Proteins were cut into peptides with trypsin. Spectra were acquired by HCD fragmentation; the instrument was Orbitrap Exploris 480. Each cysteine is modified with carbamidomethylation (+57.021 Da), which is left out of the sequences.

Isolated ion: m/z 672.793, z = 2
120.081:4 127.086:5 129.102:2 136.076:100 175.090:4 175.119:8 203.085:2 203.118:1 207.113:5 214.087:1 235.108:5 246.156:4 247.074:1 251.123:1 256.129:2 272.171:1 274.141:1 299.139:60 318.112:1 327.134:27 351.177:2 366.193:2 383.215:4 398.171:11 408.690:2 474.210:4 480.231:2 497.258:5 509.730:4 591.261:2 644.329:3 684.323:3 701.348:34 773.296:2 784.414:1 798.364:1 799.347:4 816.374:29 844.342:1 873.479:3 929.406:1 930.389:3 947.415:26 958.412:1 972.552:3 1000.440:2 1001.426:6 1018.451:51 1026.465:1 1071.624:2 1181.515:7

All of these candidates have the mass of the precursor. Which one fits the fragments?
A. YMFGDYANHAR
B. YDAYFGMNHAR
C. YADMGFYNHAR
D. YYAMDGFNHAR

D (YYAMDGFNHAR).

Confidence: 0.99
Assignments: 175.12: y1, 246.16: y2, 383.22: y3, 497.26: y4, 644.33: y5, 701.35: y6, 351.18: y6^2, 816.37: y7, 408.69: y7^2, 947.42: y8, 474.21: y8^2, 1018.45: y9, 509.73: y9^2, 1181.52: y10, 591.26: y10^2, 327.13: b2, 398.17: b3, 480.23: y4-NH3, 684.32: y6-NH3, 798.36: y7-H2O, 799.35: y7-NH3, 929.41: y8-H2O, 930.39: y8-NH3, 1000.44: y9-H2O, 1001.43: y9-NH3, 299.14: a2, 175.09: internal AM-CO, 203.09: internal AM, 207.11: internal YA-CO, 235.11: internal YA, 247.07: internal MD, 318.11: internal AMD, 120.08: F immonium, 136.08: Y immonium